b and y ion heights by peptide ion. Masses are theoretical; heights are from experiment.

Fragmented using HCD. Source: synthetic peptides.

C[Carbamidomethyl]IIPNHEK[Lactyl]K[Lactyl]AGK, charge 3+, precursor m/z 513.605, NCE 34
(138.09 1) "y3++"
(147.11 10) "y1+"
(204.13 18) "y2+"
(275.17 13) "y3+"
(471.26 20) "y7++"
(475.29 8) "y4+"
(528.28 17) "y8++"
(576.80 100) "y9++"
(633.35 33) "y10++"
(675.40 15) "y5+"
(804.45 18) "y6+"
(941.51 19) "y7+"
(1055.55 11) "y8+"
(1064.52 3) "b8+"
(1152.60 10) "y9+"

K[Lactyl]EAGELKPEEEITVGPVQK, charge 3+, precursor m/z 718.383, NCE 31
(147.11 23) "y1+"
(236.15 1) "y4++"
(275.17 33) "y2+"
(314.19 8) "y6++"
(330.17 86) "b2+"
(364.72 1) "y7++"
(374.24 5) "y3+"
(401.20 41) "b3+"
(421.26 1) "y8++"
(458.22 8) "b4+"
(463.25 3) "b8++"
(471.29 28) "y4+"
(527.77 1) "b9++"
(528.31 100) "y5+"
(587.27 15) "b5+"
(592.30 3) "b10++"
(614.82 1) "y11++"
(627.38 36) "y6+"
(656.82 18) "b11++"
(663.35 32) "y12++"
(700.35 22) "b6+"
(713.36 4) "b12++"
(727.40 14) "y13++"
(728.43 69) "y7+"
(763.88 8) "b13++"
(783.94 6) "y14++"
(841.51 22) "y8+"
(841.93 1) "b15++"
(876.97 30) "y16++"
(912.49 56) "y17++"
(970.56 12) "y9+"
(977.01 14) "y18++"
(1004.02 1) "b18++"
(1099.60 10) "y10+"
(1183.58 1) "b10+"
(1228.64 6) "y11+"
(1312.63 11) "b11+"
(1325.69 68) "y12+"
(1425.71 3) "b12+"
(1453.79 1) "y13+"
(1526.76 1) "b13+"
(1566.87 1) "y14+"
(1682.85 1) "b15+"

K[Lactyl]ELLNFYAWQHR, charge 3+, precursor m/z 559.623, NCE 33
(175.12 46) "y1+"
(312.18 17) "y2+"
(313.66 4) "y4++"
(330.17 27) "b2+"
(349.18 8) "y5++"
(409.23 16) "b6++"
(430.71 5) "y6++"
(440.24 26) "y3+"
(443.25 32) "b3+"
(556.33 7) "b4+"
(561.27 6) "y8++"
(619.32 17) "b9++"
(626.32 58) "y4+"
(670.38 20) "b5+"
(674.35 3) "y10++"
(697.35 100) "y5+"
(817.45 17) "b6+"
(860.42 46) "y6+"
(1007.48 17) "y7+"
(1121.53 20) "y8+"

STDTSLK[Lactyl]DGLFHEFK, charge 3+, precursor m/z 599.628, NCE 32
(147.11 63) "y1+"
(189.09 100) "b2+"
(294.18 24) "y2+"
(304.11 24) "b3+"
(354.18 25) "y5++"
(403.20 6) "b7++"
(405.16 3) "b4+"
(423.22 11) "y3+"
(496.75 2) "y8++"
(560.28 37) "y4+"
(596.80 26) "y9++"
(687.83 4) "b12++"
(696.86 17) "y11++"
(707.35 39) "y5+"
(747.39 23) "y12++"
(752.35 7) "b13++"
(804.90 14) "y13++"
(820.44 14) "y6+"
(855.42 3) "y14++"
(877.46 18) "y7+"
(992.48 40) "y8+"
(1090.53 1) "b10+"
(1192.60 37) "y9+"
(1305.68 3) "y10+"
(1374.65 2) "b12+"
(1392.72 2) "y11+"

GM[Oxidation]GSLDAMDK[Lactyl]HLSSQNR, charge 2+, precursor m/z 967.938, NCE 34
(175.12 19) "y1+"
(205.06 15) "b2+"
(262.09 9) "b3+"
(289.16 10) "y2+"
(349.12 7) "b4+"
(417.22 11) "y3+"
(504.25 29) "y4+"
(521.28 11) "y8++"
(591.28 100) "y5+"
(648.27 4) "b7+"
(679.83 17) "y11++"
(704.37 67) "y6+"
(737.34 10) "y12++"
(793.88 9) "y13++"
(841.43 75) "y7+"
(865.91 6) "y15++"
(1041.54 74) "y8+"
(1156.57 54) "y9+"
(1287.61 52) "y10+"
(1344.59 4) "b12+"
(1358.65 46) "y11+"
(1473.68 46) "y12+"
(1586.76 8) "y13+"
(1730.81 7) "y15+"

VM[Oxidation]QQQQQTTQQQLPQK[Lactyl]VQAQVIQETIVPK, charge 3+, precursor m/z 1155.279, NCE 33
(147.11 14) "y1+"
(244.17 100) "y2+"
(247.11 13) "b2+"
(343.23 27) "y3+"
(375.17 12) "b3+"
(456.32 4) "y4+"
(503.23 17) "b4+"
(557.37 9) "y5+"
(631.29 19) "b5+"
(686.41 7) "y6+"
(759.35 16) "b6+"
(814.47 15) "y7+"
(887.40 18) "b7+"
(927.55 23) "y8+"
(939.54 21) "y16++"
(988.45 10) "b8+"
(996.08 3) "y17++"
(1026.62 10) "y9+"
(1089.50 5) "b9+"
(1154.68 14) "y10+"
(1217.56 9) "b10+"
(1225.72 22) "y11+"
(1345.62 7) "b11+"
(1353.77 29) "y12+"
(1452.84 20) "y13+"
(1473.68 5) "b12+"
(1504.76 2) "b25++"
(1586.76 9) "b13+"
(1652.96 6) "y14+"
(1878.07 19) "y16+"

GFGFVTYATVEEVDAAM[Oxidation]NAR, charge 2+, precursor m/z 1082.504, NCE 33
(175.12 100) "y1+"
(205.10 57) "b2+"
(262.12 90) "b3+"
(360.20 16) "y3+"
(409.19 27) "b4+"
(649.31 69) "y6+"
(764.34 21) "y7+"
(843.40 21) "b8+"
(863.40 29) "y8+"
(992.45 53) "y9+"
(1121.49 68) "y10+"
(1220.56 32) "y11+"
(1321.61 59) "y12+"
(1392.64 71) "y13+"
(1555.71 41) "y14+"
(1656.75 47) "y15+"
(1657.77 32) "b16+"

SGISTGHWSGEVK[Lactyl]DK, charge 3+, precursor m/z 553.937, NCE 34
(145.06 19) "b2+"
(147.11 40) "y1+"
(258.14 24) "b3+"
(262.14 30) "y2+"
(345.18 9) "b4+"
(462.26 40) "y3+"
(561.32 24) "y4+"
(579.28 25) "y9++"
(607.79 16) "y10++"
(658.32 25) "y11++"
(701.83 100) "y12++"
(747.39 36) "y6+"
(758.38 6) "y13++"
(786.89 16) "y14++"
(834.42 80) "y7+"
(1020.50 98) "y8+"
(1214.58 8) "y10+"

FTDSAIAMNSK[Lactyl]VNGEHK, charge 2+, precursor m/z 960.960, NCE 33
(249.12 13) "b2+"
(284.17 15) "y2+"
(364.15 9) "b3+"
(470.24 14) "y4+"
(522.22 23) "b5+"
(584.28 40) "y5+"
(683.35 22) "y6+"
(883.46 16) "y7+"
(970.50 22) "y8+"
(1084.54 33) "y9+"
(1215.58 53) "y10+"
(1286.62 100) "y11+"
(1399.70 47) "y12+"
(1470.74 15) "y13+"

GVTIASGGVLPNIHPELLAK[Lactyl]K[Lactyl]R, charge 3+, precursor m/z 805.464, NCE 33
(157.10 12) "b2+"
(175.12 15) "y1+"
(258.14 41) "b3+"
(371.23 7) "b4+"
(375.24 4) "y2+"
(442.27 2) "b5+"
(501.30 1) "y7++"
(529.30 2) "b6+"
(549.83 3) "y8++"
(575.35 3) "y3+"
(618.36 9) "y9++"
(646.39 6) "y4+"
(674.90 2) "y10++"
(731.92 2) "y11++"
(742.41 1) "b9+"
(759.47 4) "y5+"
(780.45 71) "y12++"
(836.99 21) "y13++"
(872.56 5) "y6+"
(886.53 3) "y14++"
(915.04 7) "y15++"
(943.55 14) "y16++"
(987.06 29) "y17++"
(1001.60 5) "y7+"
(1022.58 21) "y18++"
(1079.12 2) "y19++"
(1098.65 100) "y8+"
(1235.71 38) "y9+"
(1348.79 4) "y10+"
(1462.84 4) "y11+"
(1559.89 38) "y12+"
(1672.97 2) "y13+"

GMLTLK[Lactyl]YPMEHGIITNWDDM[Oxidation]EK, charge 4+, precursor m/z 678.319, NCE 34
(147.11 44) "y1+"
(212.10 5) "y3++"
(276.16 16) "y2+"
(420.17 7) "y6++"
(423.19 38) "y3+"
(538.22 81) "y4+"
(653.24 100) "y5+"
(839.32 42) "y6+"
(953.37 23) "y7+"
(1054.41 20) "y8+"

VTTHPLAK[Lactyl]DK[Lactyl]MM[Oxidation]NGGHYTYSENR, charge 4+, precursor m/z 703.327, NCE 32
(175.12 20) "y1+"
(201.12 25) "b2+"
(220.12 1) "b4++"
(289.16 56) "y2+"
(325.19 7) "b6++"
(360.71 4) "b7++"
(418.20 15) "y3+"
(439.23 32) "b4+"
(456.24 1) "b11+++"
(460.76 7) "b8++"
(482.20 9) "y12+++"
(505.24 34) "y4+"
(518.28 8) "b9++"
(525.88 12) "y13+++"
(535.24 18) "y8++"
(536.28 5) "b5+"
(562.27 1) "b14+++"
(563.75 5) "y9++"
(592.26 16) "y10++"
(592.59 7) "y14+++"
(618.34 16) "b10++"
(630.93 5) "y15+++"
(649.28 34) "y11++"
(649.37 30) "b6+"
(668.30 40) "y5+"
(681.32 1) "b17+++"
(697.64 1) "y16+++"
(720.40 43) "b7+"
(722.80 100) "y12++"
(757.37 1) "b12++"
(769.35 56) "y6+"
(769.36 56) "b19+++"
(788.32 91) "y13++"
(791.36 17) "y19+++"
(814.39 1) "b13++"
(837.05 4) "y20+++"
(870.73 3) "y21+++"
(888.38 28) "y14++"
(904.41 9) "y22+++"
(920.52 21) "b8+"
(932.41 54) "y7+"
(939.95 1) "b16++"
(945.89 30) "y15++"
(1035.55 30) "b9+"
(1069.47 14) "y8+"
(1081.47 10) "y17++"
(1126.49 8) "y9+"
(1138.01 2) "y18++"
(1183.51 7) "y10+"
(1186.54 17) "y19++"
(1235.66 14) "b10+"
(1297.56 5) "y11+"
(1366.70 1) "b11+"
(1444.59 2) "y12+"
(1575.63 1) "y13+"
(1741.82 1) "b15+"
(1775.75 1) "y14+"

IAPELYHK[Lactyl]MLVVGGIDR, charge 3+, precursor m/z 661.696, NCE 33
(175.12 26) "y1+"
(185.13 23) "b2+"
(290.15 2) "y2+"
(308.67 4) "y6++"
(358.21 2) "y7++"
(403.23 2) "y3+"
(411.22 2) "b4+"
(460.25 17) "y4+"
(512.78 3) "b8++"
(517.27 100) "y5+"
(616.34 91) "y6+"
(648.86 13) "y11++"
(715.41 47) "y7+"
(730.39 8) "y12++"
(786.93 7) "y13++"
(828.49 29) "y8+"
(851.45 7) "y14++"
(899.98 38) "y15++"
(935.50 8) "y16++"
(959.53 30) "y9+"
(1024.55 4) "b8+"
(1155.59 11) "b9+"
(1159.65 24) "y10+"
(1268.67 4) "b10+"
(1296.71 18) "y11+"
(1367.74 3) "b11+"
(1459.77 8) "y12+"